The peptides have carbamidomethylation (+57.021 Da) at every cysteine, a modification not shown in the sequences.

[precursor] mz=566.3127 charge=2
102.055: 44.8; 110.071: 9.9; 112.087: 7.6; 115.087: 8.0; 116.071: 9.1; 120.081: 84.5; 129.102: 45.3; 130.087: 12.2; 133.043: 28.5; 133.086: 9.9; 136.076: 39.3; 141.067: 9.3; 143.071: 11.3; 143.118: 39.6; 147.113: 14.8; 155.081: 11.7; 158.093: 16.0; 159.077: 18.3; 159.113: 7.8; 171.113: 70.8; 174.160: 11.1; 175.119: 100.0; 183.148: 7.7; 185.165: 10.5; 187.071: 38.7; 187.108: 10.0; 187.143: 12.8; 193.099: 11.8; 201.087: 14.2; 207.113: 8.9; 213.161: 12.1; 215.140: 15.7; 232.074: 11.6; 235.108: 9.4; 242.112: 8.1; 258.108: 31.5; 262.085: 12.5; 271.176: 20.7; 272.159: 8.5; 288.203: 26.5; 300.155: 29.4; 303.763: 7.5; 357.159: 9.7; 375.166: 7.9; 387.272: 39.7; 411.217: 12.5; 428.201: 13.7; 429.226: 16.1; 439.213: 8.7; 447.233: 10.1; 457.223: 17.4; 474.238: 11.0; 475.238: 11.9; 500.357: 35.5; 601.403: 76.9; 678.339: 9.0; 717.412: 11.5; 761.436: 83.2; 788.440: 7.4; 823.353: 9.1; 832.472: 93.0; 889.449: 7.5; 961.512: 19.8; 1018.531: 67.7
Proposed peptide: LGEACTIVIR - near certain, 99%
PTMs: only the fixed ones | Cleavages seen: 9 of 9 | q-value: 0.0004 | Species: Drosophila melanogaster | Precursor neutral mass: 1130.611 Da | Order not shown by the fragments: none
Peak identities: 175.119 is y1 +R, 288.203 is y2 +I, 387.272 is y3 +V, 500.357 is y4 +I, 601.403 is y5 +T, 761.436 is y6 +C, 832.472 is y7 +A, 961.512 is y8 +E, 1018.531 is y9 +G, 171.113 is b2 +LG, 300.155 is b3 +E, 158.093 is y1-NH3, 271.176 is y2-NH3, 143.118 is a2, 272.159 is a3, 159.077 is int(GE-CO), 185.165 is int(IV-CO), 187.071 is int(GE), 187.143 is int(TI-CO), 201.087 is int(EA), 213.161 is int(IV), 215.140 is int(TI), 232.074 is int(AC), 258.108 is int(GEA), 262.085 is int(CT), 474.238 is int(CTIV), 102.055 is immonium E, 112.087 is immonium R-NH3, 133.043 is immonium C(cam)

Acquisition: The origin of the sample is Drosophila melanogaster. Experimental condition: extract: affinity pull-down. The protein sample was treated with trypsin for digestion. Spectra were acquired by HCD fragmentation; the instrument was Q Exactive.